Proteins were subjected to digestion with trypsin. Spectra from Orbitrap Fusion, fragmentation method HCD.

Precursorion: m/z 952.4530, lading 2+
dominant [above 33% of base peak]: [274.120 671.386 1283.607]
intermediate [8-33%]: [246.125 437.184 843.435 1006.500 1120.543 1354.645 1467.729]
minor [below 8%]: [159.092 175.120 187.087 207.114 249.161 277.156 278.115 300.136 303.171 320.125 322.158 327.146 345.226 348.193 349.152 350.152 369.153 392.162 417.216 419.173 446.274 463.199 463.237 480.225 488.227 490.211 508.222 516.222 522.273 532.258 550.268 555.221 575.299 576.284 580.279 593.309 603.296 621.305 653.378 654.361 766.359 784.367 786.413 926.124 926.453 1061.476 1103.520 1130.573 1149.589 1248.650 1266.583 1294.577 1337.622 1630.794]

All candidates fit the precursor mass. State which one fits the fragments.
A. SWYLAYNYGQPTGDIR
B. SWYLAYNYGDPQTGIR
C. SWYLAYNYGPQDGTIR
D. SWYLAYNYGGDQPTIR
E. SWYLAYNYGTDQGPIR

(B)
b and y ion matches: 15 for A, 18 for B, 16 for C, 15 for D and 15 for E.

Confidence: firm
Fragment annotation: 159.092 -> imm W, 175.120 -> y1, 246.125 -> a2, 249.161 -> int YL-CO, 274.120 -> b2, 277.156 -> int YL, 278.115 -> int YN, 322.158 -> int WY-CO, 345.226 -> y3, 348.193 -> int YLA, 349.152 -> int AYN, 350.152 -> int WY, 419.173 -> b3-H2O, 437.184 -> b3, 446.274 -> y4, 463.237 -> int WYL, 522.273 -> a4, 532.258 -> b4-H2O, 550.268 -> b4, 593.309 -> a5, 603.296 -> b5-H2O, 621.305 -> b5, 653.378 -> y6-H2O, 654.361 -> y6-NH3, 671.386 -> y6, 766.359 -> b6-H2O, 784.367 -> b6, 786.413 -> y7, 843.435 -> y8, 1006.500 -> y9, 1061.476 -> b8, 1103.520 -> y10-NH3, 1120.543 -> y10, 1266.583 -> y11-NH3, 1283.607 -> y11, 1337.622 -> y12-NH3, 1354.645 -> y12, 1467.729 -> y13, 1630.794 -> y14